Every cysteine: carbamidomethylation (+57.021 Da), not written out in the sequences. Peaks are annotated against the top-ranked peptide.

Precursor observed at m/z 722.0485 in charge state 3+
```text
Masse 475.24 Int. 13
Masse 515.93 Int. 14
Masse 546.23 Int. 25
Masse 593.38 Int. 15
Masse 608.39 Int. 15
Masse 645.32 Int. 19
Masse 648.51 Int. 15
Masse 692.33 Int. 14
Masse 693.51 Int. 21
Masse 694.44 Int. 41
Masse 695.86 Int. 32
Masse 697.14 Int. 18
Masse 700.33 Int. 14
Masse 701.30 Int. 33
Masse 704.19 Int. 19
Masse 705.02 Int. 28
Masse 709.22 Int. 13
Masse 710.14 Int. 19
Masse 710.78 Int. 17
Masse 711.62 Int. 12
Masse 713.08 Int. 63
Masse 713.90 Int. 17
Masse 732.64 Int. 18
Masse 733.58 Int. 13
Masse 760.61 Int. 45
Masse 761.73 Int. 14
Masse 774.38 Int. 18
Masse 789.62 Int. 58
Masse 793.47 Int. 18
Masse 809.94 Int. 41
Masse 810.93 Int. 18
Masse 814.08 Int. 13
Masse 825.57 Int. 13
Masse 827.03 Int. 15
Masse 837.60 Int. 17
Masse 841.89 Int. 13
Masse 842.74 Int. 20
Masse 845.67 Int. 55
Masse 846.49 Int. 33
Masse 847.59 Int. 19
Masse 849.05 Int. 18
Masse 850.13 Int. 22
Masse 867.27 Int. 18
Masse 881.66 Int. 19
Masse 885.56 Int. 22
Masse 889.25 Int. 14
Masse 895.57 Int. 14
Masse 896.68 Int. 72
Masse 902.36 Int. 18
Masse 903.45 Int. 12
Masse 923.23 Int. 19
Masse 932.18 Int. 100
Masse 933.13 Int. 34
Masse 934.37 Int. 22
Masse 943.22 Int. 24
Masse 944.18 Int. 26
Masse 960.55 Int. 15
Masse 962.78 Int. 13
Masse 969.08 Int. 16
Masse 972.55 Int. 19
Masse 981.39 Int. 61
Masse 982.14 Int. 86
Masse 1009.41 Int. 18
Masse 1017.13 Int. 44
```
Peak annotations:
- y4, 475.24
- y5, 546.23
- y6, 645.32
- y7, 774.38
- y8, 902.36
- y14²⁺, 789.62
- y16²⁺, 896.68
- y17²⁺, 932.18
- y18²⁺, 981.39
- y19²⁺, 1017.13
- b7, 700.33
- b13²⁺, 695.86
- b14²⁺, 760.61
- b15²⁺, 809.94
- b16²⁺, 845.67
- y8 iso1, 903.45
Putative peptide: MAVATLLFEGTKQEVAAQEK
How sure: high
Modified residues: none | Monoisotopic mass: 2163.1246 Da | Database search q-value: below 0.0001 | Neutral mass: 2163.124 Da | Residues the ladder does not order: T5-L6, F8-K12, A17-K20

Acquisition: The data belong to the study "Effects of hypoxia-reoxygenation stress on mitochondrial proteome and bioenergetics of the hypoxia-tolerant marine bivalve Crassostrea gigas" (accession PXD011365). The sample originates from Magallana gigas. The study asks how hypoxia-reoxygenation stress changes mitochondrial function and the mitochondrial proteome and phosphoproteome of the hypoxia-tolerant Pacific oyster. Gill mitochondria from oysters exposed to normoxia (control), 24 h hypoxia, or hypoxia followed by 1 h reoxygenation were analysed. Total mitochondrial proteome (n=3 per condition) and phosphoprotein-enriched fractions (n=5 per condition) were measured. enzyme=trypsin. MS2 resolution: low (0.5 m/z tolerance).